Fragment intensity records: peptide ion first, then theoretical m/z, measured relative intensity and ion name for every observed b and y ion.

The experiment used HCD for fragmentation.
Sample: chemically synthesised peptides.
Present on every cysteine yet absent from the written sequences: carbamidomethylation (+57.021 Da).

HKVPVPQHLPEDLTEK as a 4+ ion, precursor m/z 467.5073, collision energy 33
x=147.113 y=20.5 (y1)
x=183.118 y=1.5 (b3^2)
x=231.645 y=89.9 (b4^2)
x=245.647 y=0.8 (y4^2)
x=266.161 y=24.3 (b2)
x=276.155 y=12.9 (y2)
x=281.179 y=46.1 (b5^2)
x=308.512 y=2.3 (b8^3)
x=329.705 y=1.6 (b6^2)
x=365.230 y=43.4 (b3)
x=377.203 y=25.6 (y3)
x=393.735 y=4.2 (b7^2)
x=416.208 y=47.0 (y7^2)
x=421.572 y=0.6 (b11^3)
x=436.226 y=13.5 (y11^3)
x=459.914 y=2.3 (b12^3)
x=462.264 y=48.1 (b8^2)
x=472.750 y=2.0 (y8^2)
x=490.287 y=19.2 (y4)
x=518.806 y=13.3 (b9^2)
x=531.291 y=1.1 (b14^3)
x=541.280 y=22.9 (y9^2)
x=561.351 y=9.1 (b5)
x=574.305 y=0.5 (b15^3)
x=577.321 y=0.7 (y15^3)
x=605.309 y=23.4 (y10^2)
x=605.314 y=23.4 (y5)
x=631.854 y=0.7 (b11^2)
x=653.836 y=68.7 (y11^2)
x=689.367 y=6.8 (b12^2)
x=734.357 y=12.2 (y6)
x=745.909 y=1.1 (b13^2)
x=786.462 y=5.8 (b7)
x=831.409 y=100.0 (y7)
x=923.521 y=0.5 (b8)
x=944.494 y=20.4 (y8)
x=1036.605 y=0.7 (b9)
x=1081.552 y=22.5 (y9)

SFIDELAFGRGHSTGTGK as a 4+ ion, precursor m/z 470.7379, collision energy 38
x=147.113 y=64.3 (y1)
x=204.134 y=85.0 (y2)
x=235.108 y=69.5 (b2)
x=305.182 y=37.7 (y3)
x=362.203 y=47.4 (y4)
x=463.251 y=29.1 (y5)
x=479.247 y=40.5 (y10^2)
x=550.283 y=44.6 (y6)
x=552.781 y=69.1 (y11^2)
x=588.299 y=100.0 (y12^2)
x=644.841 y=41.6 (y13^2)
x=687.342 y=3.7 (y7)
x=709.347 y=20.3 (b13^2)
x=709.363 y=20.3 (y14^2)
x=744.363 y=10.6 (y8)
x=766.876 y=32.0 (y15^2)
x=957.486 y=20.2 (y10)
x=1104.554 y=22.1 (y11)
x=1175.592 y=20.3 (y12)

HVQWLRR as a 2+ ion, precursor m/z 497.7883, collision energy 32
x=175.119 y=100.0 (y1)
x=237.135 y=92.5 (b2)
x=331.220 y=4.8 (y2)
x=365.193 y=10.6 (b3)
x=379.725 y=11.0 (y5^2)
x=410.732 y=2.5 (b6^2)
x=429.259 y=37.0 (y6^2)
x=444.304 y=5.7 (y3)
x=551.273 y=7.4 (b4)
x=630.383 y=17.7 (y4)
x=664.357 y=11.9 (b5)
x=758.442 y=56.1 (y5)
x=820.458 y=44.8 (b6)
x=857.510 y=21.5 (y6)